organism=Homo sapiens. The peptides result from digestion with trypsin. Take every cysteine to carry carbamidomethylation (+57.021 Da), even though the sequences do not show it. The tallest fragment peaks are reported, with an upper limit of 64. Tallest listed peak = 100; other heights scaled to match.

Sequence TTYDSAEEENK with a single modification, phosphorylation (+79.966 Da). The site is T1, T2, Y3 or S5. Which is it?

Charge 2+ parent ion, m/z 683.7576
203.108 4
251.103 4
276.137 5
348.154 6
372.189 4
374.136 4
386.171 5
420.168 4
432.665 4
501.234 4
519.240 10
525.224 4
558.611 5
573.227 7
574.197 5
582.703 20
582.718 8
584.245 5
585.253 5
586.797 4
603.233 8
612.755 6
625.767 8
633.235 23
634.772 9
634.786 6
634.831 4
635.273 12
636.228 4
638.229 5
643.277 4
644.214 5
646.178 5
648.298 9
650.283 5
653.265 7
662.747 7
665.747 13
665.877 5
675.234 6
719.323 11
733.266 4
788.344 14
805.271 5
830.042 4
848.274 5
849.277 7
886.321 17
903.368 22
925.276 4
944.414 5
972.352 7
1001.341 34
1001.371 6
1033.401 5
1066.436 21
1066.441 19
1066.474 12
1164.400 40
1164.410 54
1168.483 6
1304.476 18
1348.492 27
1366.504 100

The site turns out to be S5: TTYDS(ph)AEEENK. Putting the modification on S5 matches y(7) at 886.321 and y(8) at 1001.341; putting it on Y3 does not. Evidence: y(9)^2 at 582.703, y(8) at 1001.341 and y(9) at 1164.410. Fits S5. Does not fit T2. Take y(10)^2 at 633.235, y(8) at 1001.341 and y(9) at 1164.410: this evidence fits S5 and not T1.

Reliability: 99%
Explained peaks: precursor at 1366.504, y(9) at 1164.410, y(8) at 1001.341, y(10)^2 at 633.235, y(8)-98 at 903.368, y(9)-98 at 1066.436, y(9)^2 at 582.703, y(7) at 886.321, y(7)-98 at 788.344, precursor-98^2 M+1 at 635.273, y(6) at 719.323, y(4) at 519.240, precursor-98^2 at 634.772, b(3)-18 at 348.154, precursor-17^2 at 675.234, b(7) at 848.274, y(9)-17^2 at 574.197, y(10)-98^2 at 584.245, y(4)-18 at 501.234, y(3)-18 at 372.189